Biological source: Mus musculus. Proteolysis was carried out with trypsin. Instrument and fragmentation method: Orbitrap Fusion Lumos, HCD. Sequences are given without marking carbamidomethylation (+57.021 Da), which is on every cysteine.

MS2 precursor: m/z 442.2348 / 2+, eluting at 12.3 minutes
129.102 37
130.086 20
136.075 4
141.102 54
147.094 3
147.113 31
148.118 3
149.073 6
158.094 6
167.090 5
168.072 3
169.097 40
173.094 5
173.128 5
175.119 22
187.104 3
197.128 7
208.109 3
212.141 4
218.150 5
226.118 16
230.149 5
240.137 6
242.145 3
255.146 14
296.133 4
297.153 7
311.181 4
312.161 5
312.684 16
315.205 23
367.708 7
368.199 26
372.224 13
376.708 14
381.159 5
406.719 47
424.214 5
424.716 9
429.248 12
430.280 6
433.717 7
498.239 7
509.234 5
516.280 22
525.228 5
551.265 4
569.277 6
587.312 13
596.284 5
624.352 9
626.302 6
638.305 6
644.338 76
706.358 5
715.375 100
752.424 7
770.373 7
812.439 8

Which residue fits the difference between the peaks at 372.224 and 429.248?
The gap equals 57.024 and corresponds to glycine (G), which has a residue mass of 57.021.

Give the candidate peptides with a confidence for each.
  APAGASGGPAK (0.99)

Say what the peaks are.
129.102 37 y1-H2O
130.086 20 y1-NH3
136.075 4 ?
141.102 54 a2
147.094 3 ?
147.113 31 y1
148.118 3 y1 isotope
149.073 6 ?
158.094 6 ?
167.090 5 ?
168.072 3 ?
169.097 40 b2
173.094 5 ?
173.128 5 ?
175.119 22 ?
187.104 3 ?
197.128 7 ?
208.109 3 ?
212.141 4 a3
218.150 5 y2
226.118 16 internal PAG
230.149 5 ?
240.137 6 b3
242.145 3 ?
255.146 14 ?
296.133 4 ?
297.153 7 b4
311.181 4 ?
312.161 5 ?
312.684 16 ?
315.205 23 y3
367.708 7 ?
368.199 26 b5
372.224 13 y4
376.708 14 ?
381.159 5 ?
406.719 47 y10^2
424.214 5 ?
424.716 9 ?
429.248 12 y5
430.280 6 ?
433.717 7 precursor-NH3^2
498.239 7 ?
509.234 5 ?
516.280 22 y6
525.228 5 ?
551.265 4 b8-H2O
569.277 6 b8
587.312 13 y7
596.284 5 ?
624.352 9 ?
626.302 6 ?
638.305 6 ?
644.338 76 y8
706.358 5 ?
715.375 100 y9
752.424 7 ?
770.373 7 ?
812.439 8 y10

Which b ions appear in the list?
b2, b3, b4, b5 and b8.

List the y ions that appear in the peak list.
y1, y2, y3, y4, y5, y6, y7, y8, y9 and y10.

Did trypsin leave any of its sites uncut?
None present.

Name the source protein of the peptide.
Nucleolar protein 14 (Nop14, Q8R3N1), residues 16 to 26.